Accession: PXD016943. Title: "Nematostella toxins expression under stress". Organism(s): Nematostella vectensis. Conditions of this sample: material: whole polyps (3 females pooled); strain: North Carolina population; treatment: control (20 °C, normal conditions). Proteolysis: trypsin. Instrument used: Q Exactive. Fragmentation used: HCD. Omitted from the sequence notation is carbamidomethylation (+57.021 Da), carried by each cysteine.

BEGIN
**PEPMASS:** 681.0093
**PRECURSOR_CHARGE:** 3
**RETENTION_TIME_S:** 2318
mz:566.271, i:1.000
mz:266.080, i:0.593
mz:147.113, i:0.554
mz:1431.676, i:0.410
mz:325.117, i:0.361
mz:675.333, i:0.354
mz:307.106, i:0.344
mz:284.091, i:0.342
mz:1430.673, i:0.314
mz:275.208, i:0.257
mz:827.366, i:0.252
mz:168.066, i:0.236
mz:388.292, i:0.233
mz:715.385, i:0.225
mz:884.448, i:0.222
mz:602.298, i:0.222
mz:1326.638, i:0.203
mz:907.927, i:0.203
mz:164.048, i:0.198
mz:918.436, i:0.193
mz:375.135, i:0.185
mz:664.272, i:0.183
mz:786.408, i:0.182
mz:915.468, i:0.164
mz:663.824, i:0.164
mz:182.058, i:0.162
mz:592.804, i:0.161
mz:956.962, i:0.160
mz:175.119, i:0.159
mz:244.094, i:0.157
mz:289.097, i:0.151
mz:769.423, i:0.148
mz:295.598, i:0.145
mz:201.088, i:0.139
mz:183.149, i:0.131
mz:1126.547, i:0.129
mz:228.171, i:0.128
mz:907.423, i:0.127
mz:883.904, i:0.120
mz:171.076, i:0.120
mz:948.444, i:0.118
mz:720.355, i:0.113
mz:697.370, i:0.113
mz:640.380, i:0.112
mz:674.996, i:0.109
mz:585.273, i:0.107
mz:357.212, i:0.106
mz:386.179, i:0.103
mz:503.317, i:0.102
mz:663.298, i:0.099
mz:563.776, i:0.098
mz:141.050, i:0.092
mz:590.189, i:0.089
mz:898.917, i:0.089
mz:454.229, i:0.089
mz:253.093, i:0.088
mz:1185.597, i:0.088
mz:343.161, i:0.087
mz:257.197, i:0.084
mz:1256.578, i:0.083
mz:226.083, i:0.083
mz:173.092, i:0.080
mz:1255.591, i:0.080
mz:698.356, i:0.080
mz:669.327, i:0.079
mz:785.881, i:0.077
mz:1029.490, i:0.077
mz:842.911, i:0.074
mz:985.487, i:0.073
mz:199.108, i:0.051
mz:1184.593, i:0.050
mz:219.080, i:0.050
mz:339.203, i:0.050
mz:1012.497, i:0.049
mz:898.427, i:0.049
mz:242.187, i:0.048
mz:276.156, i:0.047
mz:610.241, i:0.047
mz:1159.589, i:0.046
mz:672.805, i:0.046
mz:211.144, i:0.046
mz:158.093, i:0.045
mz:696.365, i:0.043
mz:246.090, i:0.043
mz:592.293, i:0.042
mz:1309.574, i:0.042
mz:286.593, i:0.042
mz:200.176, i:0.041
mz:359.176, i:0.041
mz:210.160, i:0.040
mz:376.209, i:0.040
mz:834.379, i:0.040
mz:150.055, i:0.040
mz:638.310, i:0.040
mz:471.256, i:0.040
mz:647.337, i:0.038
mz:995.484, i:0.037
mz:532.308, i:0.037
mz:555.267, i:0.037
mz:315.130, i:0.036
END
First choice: KVENMIAENQDEHDIKK (prob. 0.99)
PTMs: none | Bonds covered: 16 of 16 | Organism: Nematostella vectensis | Neutral mass: 2040.006 Da
Ion assignments: 147.113 y1 | 275.208 y2 | 388.292 y3 | 503.317 y4 | 640.380 y5 | 769.423 y6 | 884.448 y7 | 1012.497 y8 | 1126.547 y9 | 563.776 y9++ | 1255.591 y10 | 1326.638 y11 | 663.824 y11++ | 720.355 y12++ | 785.881 y13++ | 842.911 y14++ | 907.423 y15++ | 956.962 y16++ | 638.310 y16+++ | 228.171 b2 | 357.212 b3 | 471.256 b4 | 602.298 b5 | 715.385 b6 | 786.408 b7 | 915.468 b8 | 1029.490 b9 | 827.366 b14++ | 883.904 b15++ | 257.197 y2-H2O | 376.209 y6-H2O++ | 995.484 y8-NH3 | 555.267 y9-NH3++ | 834.379 y14-NH3++ | 898.917 y15-NH3++ | 948.444 y16-NH3++ | 210.160 b2-H2O | 211.144 b2-NH3 | 339.203 b3-H2O | 454.229 b4-NH3 | 585.273 b5-NH3 | 697.370 b6-H2O | 698.356 b6-NH3 | 898.427 b8-NH3 | 200.176 a2 | 674.996 p-H2O+++ | 675.333 p-NH3+++ | 173.092 AE-CO internal | 201.088 AE internal | 226.083 EN-H2O internal | 242.187 IK internal | 244.094 EN internal | 246.090 NM internal | 253.093 HD internal | 315.130 AEN internal | 343.161 VEN internal | 359.176 NMI internal | 375.135 ENM internal | 907.927 y15++ isotope